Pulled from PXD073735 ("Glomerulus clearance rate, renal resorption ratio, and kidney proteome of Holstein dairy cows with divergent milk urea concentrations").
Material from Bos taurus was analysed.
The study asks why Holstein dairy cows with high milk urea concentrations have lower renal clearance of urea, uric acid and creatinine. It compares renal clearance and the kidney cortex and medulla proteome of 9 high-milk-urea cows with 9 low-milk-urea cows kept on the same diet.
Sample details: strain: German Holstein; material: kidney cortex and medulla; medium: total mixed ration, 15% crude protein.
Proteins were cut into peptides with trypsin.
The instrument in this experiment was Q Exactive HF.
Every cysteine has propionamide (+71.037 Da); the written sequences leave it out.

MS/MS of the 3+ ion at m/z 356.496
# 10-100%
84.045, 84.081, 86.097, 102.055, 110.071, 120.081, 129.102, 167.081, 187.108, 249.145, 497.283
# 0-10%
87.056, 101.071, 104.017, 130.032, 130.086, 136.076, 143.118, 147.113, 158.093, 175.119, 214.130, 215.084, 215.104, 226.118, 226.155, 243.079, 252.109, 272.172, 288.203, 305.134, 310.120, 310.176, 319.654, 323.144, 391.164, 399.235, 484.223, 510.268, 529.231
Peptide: HNANFCYK
Certainty: firm
Modified residues: only the fixed ones
Intensity explained: 25%
Bond coverage: 5 of 7
Observed mass: 1066.466 Da
Labelled peaks: Imm-K-NH3 84.081, Imm-N 87.056, Imm-H 110.071, Imm-F 120.081, y1-H2O 129.102, y1-NH3 130.086, Imm-Y 136.076, y1 147.113, b2 252.109, b3-H2O 305.134, y2 310.176, b3 323.144, y3 484.223